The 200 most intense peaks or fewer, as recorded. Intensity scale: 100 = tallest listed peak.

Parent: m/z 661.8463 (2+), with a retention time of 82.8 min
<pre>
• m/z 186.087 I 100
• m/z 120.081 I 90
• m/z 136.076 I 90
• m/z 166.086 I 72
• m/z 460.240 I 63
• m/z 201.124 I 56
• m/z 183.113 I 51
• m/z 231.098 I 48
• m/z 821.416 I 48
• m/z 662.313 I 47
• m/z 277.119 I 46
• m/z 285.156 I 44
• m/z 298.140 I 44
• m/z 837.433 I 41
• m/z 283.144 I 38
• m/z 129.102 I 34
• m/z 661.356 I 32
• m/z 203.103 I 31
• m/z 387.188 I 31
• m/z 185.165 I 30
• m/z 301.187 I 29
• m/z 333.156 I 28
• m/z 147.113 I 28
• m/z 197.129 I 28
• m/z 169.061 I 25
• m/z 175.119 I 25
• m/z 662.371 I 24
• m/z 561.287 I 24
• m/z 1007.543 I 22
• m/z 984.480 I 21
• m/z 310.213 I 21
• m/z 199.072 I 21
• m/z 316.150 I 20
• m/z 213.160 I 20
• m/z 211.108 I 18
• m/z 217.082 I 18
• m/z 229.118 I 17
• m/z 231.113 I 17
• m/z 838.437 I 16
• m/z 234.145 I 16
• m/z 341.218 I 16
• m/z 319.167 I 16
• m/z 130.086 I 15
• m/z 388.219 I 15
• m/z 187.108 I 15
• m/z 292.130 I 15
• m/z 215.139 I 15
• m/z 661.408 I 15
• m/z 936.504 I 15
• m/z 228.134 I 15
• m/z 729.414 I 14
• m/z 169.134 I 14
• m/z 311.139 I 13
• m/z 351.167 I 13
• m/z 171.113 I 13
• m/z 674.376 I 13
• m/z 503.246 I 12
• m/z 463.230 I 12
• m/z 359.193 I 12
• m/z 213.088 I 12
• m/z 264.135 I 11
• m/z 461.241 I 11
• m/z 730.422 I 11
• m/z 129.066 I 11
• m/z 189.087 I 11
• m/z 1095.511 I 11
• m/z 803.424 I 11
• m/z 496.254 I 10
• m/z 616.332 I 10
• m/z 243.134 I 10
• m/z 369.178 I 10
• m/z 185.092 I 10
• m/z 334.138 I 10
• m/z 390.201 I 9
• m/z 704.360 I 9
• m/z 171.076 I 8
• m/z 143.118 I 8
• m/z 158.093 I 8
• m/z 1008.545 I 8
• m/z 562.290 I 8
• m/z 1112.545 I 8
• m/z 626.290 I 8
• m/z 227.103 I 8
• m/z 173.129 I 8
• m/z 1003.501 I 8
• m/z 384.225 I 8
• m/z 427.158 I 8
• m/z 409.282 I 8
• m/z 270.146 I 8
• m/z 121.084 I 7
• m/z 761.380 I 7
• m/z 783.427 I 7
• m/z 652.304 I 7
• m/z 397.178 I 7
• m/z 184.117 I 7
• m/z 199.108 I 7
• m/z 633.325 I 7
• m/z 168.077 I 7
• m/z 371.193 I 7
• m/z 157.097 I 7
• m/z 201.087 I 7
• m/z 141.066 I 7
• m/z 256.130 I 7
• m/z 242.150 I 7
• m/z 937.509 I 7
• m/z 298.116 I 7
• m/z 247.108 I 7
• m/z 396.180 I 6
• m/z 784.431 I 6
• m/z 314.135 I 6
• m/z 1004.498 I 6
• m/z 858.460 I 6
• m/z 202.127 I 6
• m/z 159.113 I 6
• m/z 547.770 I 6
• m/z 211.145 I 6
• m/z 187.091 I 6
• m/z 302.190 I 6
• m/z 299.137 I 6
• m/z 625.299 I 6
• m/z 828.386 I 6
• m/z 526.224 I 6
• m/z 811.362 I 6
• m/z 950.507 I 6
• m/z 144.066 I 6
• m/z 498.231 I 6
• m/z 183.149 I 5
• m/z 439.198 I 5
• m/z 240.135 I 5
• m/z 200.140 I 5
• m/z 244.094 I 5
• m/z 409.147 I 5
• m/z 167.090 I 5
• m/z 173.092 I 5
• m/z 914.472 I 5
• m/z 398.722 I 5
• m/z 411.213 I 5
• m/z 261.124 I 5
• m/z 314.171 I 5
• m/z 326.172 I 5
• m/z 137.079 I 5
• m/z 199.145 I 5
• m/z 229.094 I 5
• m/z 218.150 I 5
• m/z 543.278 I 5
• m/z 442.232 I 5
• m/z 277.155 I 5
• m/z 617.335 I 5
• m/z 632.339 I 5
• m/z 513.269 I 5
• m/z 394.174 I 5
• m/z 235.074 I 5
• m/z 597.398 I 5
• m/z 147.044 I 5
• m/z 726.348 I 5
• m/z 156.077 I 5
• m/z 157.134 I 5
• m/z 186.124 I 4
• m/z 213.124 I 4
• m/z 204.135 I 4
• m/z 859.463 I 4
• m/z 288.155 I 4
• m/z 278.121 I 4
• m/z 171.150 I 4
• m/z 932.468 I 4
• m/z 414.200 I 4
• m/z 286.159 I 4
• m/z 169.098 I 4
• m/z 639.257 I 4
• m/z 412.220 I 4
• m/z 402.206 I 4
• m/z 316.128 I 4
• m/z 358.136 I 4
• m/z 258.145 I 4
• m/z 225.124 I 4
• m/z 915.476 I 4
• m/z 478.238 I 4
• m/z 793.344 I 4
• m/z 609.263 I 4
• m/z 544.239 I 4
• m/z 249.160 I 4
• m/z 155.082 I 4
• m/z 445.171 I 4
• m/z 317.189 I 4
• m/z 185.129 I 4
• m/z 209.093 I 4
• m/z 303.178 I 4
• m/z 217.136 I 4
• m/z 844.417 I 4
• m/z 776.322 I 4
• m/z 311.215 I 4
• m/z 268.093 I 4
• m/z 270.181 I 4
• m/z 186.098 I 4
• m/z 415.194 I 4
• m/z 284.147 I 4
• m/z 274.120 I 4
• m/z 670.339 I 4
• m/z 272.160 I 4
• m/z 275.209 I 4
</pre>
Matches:
#1 DTVAVYLTPESK, probability 99%
Modified residues: none
Precursor error: +1.1 ppm
Explained intensity: 24%
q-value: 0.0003
Organism: Homo sapiens
Measured neutral mass: 1321.678 Da
Residues whose order the peaks leave open: D1-T2, P9-E10
Assignments: 147.113 y1 +K, 234.145 y2 +S, 460.240 y4 +PE, 561.287 y5 +T, 674.376 y6 +L, 837.433 y7 +Y, 936.504 y8 +V, 1007.543 y9 +A, 217.082 b2 +DT, 316.150 b3 +V, 387.188 b4 +A, 129.102 y1-H2O, 130.086 y1-NH3, 442.232 y4-H2O, 543.278 y5-H2O, 199.072 b2-H2O, 298.140 b3-H2O, 369.178 b4-H2O, 189.087 a2, 288.155 a3, 359.193 a4, 270.181 int(VAV), 272.160 int(TVA), 314.135 int(PES), 136.076 imm(Y), 137.079 imm(Y) isotope, 461.241 y4 isotope, 562.290 y5 isotope, 838.437 y7 isotope, 937.509 y8 isotope, 1008.545 y9 isotope

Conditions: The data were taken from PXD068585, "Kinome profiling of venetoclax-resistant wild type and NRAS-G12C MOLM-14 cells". Species: Homo sapiens. Recorded for this sample: strain: MOLM-14; material: cells; genotype: NRAS G12C; extract: multiplexed kinase inhibitor bead enrichment. enzyme=trypsin. Instrument: Q Exactive HF (fragmentation by HCD).